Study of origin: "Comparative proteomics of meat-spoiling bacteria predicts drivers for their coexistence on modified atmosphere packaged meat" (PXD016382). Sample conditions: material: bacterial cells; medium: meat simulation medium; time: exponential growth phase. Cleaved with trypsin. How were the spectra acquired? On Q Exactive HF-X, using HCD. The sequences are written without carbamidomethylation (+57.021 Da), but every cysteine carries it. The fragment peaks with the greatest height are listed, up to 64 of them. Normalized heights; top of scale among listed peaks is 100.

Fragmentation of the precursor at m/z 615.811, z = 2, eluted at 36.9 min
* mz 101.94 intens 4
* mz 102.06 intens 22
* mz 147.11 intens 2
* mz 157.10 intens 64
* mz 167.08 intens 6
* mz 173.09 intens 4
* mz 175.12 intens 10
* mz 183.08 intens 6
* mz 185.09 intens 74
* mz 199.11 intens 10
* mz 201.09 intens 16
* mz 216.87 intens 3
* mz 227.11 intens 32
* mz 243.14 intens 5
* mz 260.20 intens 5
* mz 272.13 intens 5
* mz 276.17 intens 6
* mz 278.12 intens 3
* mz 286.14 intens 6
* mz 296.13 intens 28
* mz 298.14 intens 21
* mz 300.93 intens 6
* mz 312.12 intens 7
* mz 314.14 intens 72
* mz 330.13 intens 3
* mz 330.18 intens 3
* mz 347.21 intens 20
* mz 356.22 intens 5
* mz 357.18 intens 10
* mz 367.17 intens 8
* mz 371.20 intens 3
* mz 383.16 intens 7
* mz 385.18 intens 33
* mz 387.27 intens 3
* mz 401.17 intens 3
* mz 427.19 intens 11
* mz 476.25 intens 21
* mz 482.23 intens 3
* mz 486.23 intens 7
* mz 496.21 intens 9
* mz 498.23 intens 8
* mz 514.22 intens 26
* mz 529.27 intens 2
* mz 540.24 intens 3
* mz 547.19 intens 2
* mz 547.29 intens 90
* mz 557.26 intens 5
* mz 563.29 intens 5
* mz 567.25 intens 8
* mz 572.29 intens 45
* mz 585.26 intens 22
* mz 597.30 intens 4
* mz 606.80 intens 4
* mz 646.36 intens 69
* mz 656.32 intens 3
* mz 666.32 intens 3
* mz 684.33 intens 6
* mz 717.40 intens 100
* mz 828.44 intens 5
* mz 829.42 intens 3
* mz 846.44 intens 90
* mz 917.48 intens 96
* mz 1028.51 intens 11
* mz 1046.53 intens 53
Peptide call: SPEAEAVAEATR
Confidence: 0.99
Formula: C50H83N15O21
Bond coverage: 11 of 11
Protein match: Phosphate acetyltransferase (pta, A0A1D2L2U4)
Position in protein: 211-222
Organism: Brochothrix thermosphacta
What each peak is: 175.12 y1; 276.17 y2; 347.21 y3; 476.25 y4; 547.29 y5; 646.36 y6; 717.40 y7; 846.44 y8; 917.48 y9; 1046.53 y10; 572.29 y11++; 185.09 b2; 314.14 b3; 385.18 b4; 514.22 b5; 585.26 b6; 684.33 b7; 330.18 y3-NH3; 828.44 y8-H2O; 829.42 y8-NH3; 1028.51 y10-H2O; 563.29 y11-H2O++; 167.08 b2-H2O; 296.13 b3-H2O; 367.17 b4-H2O; 496.21 b5-H2O; 567.25 b6-H2O; 666.32 b7-H2O; 157.10 a2; 286.14 a3; 357.18 a4; 486.23 a5; 557.26 a6; 606.80 p-H2O++; 173.09 internal AT; 183.08 internal EA-H2O; 199.11 internal PE-CO; 201.09 internal EA; 227.11 internal PE; 272.13 internal AEA; 298.14 internal PEA; 312.12 internal EAE-H2O; 330.13 internal EAE; 371.20 internal AEAV; 401.17 internal EAEA; 427.19 internal PEAE; 498.23 internal PEAEA; 597.30 internal PEAEAV; 102.06 Imm-E